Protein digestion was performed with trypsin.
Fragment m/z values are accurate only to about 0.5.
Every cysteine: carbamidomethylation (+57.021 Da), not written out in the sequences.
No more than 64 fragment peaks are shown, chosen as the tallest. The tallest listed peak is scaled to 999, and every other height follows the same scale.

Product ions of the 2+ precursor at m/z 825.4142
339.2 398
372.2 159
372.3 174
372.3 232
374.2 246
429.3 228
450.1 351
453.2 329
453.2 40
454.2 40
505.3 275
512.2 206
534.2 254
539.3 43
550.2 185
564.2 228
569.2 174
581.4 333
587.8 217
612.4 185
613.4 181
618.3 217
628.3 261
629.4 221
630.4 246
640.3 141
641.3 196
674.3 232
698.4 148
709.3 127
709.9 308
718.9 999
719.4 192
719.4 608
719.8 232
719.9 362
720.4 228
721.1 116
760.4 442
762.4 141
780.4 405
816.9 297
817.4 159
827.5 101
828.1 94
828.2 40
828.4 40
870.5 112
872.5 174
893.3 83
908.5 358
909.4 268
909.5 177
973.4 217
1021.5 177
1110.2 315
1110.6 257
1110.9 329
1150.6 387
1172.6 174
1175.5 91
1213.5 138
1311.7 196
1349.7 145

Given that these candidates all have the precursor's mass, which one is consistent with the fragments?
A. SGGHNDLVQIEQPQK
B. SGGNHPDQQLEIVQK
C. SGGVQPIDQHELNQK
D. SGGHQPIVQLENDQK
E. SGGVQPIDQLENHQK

Chosen: A (SGGHNDLVQIEQPQK). Matches among the b and y ions: 10 for A, 4 for B, 2 for C, 6 for D and 2 for E.

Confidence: 0.99
Labelled peaks: y(3) at 372.3, y(5) at 629.4, y(7) at 870.5, y(11) at 1311.7, b(4) at 339.2, b(5) at 453.2, b(8) at 780.4, b(9) at 908.5, b(10) at 1021.5, b(11) at 1150.6, y(5)-NH3 at 612.4, b(6)-H2O at 550.2, b(8)-H2O at 762.4, b(9) iso1 at 909.4